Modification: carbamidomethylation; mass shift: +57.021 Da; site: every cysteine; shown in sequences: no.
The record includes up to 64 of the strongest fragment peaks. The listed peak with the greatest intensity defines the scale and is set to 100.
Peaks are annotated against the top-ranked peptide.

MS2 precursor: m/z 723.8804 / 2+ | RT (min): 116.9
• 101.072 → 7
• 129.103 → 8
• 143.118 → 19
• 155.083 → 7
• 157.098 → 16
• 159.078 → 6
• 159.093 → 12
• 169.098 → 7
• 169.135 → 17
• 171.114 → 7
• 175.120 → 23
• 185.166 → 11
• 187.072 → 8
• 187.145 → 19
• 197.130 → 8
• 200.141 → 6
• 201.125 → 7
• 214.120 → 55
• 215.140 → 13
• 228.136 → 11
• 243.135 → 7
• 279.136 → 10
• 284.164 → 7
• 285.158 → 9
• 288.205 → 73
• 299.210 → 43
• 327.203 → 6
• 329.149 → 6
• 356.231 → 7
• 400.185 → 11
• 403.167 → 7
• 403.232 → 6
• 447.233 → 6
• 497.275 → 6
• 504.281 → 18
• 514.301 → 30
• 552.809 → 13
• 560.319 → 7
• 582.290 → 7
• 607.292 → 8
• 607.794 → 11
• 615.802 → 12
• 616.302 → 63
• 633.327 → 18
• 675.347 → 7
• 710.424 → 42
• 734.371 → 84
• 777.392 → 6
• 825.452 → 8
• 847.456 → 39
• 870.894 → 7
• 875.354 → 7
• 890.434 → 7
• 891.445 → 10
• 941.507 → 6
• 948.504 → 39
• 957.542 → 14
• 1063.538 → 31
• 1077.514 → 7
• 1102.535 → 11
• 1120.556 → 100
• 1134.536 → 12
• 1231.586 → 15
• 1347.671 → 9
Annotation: 175.120 -> y1 +R | 288.205 -> y2 +L | 403.232 -> y3 +D | 504.281 -> y4 +T | 633.327 -> y5 +E | 734.371 -> y6 +T | 847.456 -> y7 +I | 948.504 -> y8 +T | 1063.538 -> y9 +D | 1120.556 -> y10 +G | 1347.671 -> y13 +GGL | 157.098 -> b2 +VG | 214.120 -> b3 +G | 327.203 -> b4 +L | 616.302 -> y5-NH3 | 1102.535 -> y10-H2O | 582.290 -> b7-H2O | 129.103 -> a2 | 299.210 -> a4 | 143.118 -> int GL-CO | 171.114 -> int GL | 187.145 -> int TI-CO | 197.130 -> int TI-H2O | 215.140 -> int TI | 228.136 -> int GGL | 285.158 -> int GGLG
Putative peptide: VGGLGDTITETDLR 0.99
PTMs: none | Calculated mass: 1445.7362 Da | Error: +6.9 ppm | Bonds covered: 13 of 13 | Observed mass: 1445.746 Da | Residues whose order the peaks leave open: none

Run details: This one is from Homo sapiens. Conditions of this sample: method: Q Exactive, LC-MS/MS. Fragmentation by HCD.